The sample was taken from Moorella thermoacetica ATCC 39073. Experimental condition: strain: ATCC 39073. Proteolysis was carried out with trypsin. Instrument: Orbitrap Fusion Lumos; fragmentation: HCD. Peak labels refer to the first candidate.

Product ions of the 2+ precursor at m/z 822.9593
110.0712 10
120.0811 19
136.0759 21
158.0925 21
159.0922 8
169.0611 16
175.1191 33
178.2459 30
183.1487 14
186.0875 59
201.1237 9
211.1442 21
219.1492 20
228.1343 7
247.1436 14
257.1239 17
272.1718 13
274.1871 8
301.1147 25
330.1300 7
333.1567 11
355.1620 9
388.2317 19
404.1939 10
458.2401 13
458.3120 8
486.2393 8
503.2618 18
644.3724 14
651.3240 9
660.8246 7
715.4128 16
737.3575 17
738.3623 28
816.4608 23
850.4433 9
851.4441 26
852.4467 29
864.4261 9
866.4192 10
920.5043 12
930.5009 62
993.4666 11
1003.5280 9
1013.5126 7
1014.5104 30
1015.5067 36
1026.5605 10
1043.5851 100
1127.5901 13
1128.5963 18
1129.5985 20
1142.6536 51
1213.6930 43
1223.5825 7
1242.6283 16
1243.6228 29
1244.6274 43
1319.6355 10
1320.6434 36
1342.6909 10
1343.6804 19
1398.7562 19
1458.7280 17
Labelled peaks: 120.08 F immonium; 158.09 y1-NH3; 175.12 y1; 219.15 a2; 247.14 b2; 257.12 GQA internal; 333.16 FGQ internal; 404.19 FGQA internal; 458.31 y4; 486.24 b5-NH3; 503.26 b5; 644.37 y6; 715.41 b7; 816.46 y8; 930.50 b9; 1026.56 y10-NH3; 1043.59 y10; 1142.65 y11; 1213.69 y12; 1398.76 y14
First choice: VFGQAVLNTAGEVLAR
Match probability: 99%
PTMs: none
Monoisotopic mass: 1643.8995 Da
Mass error: +2.8 ppm
Share of listed intensity explained: 40%
Bonds covered: 10 of 15
Neutral mass: 1643.904 Da
Termini: one end was not made by the enzyme
Order not shown by the fragments: V1-F2, G3-Q4, G11-E12, V13-A15